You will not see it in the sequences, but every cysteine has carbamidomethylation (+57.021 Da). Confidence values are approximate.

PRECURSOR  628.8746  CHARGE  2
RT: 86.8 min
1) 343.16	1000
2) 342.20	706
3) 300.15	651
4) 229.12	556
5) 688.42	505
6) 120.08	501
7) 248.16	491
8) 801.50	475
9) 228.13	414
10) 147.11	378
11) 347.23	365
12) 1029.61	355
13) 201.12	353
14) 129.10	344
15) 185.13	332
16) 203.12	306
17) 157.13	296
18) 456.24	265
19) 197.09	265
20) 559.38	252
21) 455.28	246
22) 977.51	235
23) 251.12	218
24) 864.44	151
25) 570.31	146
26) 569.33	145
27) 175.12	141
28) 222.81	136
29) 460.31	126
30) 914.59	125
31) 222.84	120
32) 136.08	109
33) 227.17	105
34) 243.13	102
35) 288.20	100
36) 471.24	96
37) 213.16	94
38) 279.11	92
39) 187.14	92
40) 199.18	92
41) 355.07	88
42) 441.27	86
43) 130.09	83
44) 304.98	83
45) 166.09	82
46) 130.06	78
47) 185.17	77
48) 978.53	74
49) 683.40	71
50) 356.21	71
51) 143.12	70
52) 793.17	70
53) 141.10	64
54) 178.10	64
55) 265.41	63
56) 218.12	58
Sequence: (+43.01)-ALDLIEVLVTK - 80%; another sequence or form - 20%
Matched peaks:
y1 147.11
y2 248.16
y3 347.23
y4 460.31
y5 559.38
y6 688.42
y7 801.50
y8 914.59
y9 1029.61
b2 228.13
b3 343.16
b4 456.24
b5 569.33
y1-18 129.10
y1-17 130.09
internal LDL 342.20
internal LIE 356.21
internal EVLV 441.27
internal LDLI 455.28
internal DLIE 471.24

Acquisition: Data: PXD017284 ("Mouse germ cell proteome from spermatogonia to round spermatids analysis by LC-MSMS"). Derived from Mus musculus. The sample: material: male germ cells; fraction: fraction 4. Protease: trypsin. The peptide ions were fragmented by HCD; the mass spectrometer was Q Exactive HF.